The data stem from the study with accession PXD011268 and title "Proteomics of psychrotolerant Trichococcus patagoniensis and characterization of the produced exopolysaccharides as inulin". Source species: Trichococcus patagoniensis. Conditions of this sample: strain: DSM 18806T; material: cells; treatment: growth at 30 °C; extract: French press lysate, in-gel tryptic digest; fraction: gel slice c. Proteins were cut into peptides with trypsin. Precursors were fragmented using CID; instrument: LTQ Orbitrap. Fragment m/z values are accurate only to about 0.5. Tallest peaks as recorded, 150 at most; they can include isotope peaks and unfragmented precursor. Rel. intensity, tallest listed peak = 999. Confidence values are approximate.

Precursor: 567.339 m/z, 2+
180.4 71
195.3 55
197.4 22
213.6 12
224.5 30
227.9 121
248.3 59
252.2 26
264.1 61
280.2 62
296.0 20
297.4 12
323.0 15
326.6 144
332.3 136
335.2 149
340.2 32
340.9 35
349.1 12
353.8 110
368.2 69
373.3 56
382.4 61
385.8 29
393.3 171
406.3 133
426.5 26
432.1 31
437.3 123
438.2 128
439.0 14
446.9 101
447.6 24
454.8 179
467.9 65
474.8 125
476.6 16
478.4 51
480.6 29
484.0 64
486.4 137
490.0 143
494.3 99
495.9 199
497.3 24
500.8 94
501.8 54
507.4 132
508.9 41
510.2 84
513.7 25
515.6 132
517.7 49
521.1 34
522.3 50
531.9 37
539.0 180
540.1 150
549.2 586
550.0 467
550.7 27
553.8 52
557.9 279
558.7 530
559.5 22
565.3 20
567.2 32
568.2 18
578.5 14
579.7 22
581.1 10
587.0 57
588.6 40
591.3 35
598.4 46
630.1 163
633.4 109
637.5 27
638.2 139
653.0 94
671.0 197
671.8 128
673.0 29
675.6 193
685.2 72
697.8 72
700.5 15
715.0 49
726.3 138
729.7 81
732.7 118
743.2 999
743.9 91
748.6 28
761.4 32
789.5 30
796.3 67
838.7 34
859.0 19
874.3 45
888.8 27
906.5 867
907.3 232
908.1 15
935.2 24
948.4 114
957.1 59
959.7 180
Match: VKGTDFIVVR (0.99)
PTMs: none | Formula: C52H88N14O14 | Bonds covered: 6 of 9 | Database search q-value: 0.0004 | Organism: Trichococcus patagoniensis | Residues whose order the peaks leave open: V1-K2, G3-T4
Assignments: 368.2 [b4-H2O+]; 373.3 [y3+]; 486.4 [y4+]; 558.7 [precursor-H2O++]; 633.4 [y5+]; 748.6 [y6+]; 761.4 [b7+]; 906.5 [y8+]; 907.3 [y8+ iso1]; 959.7 [b9+]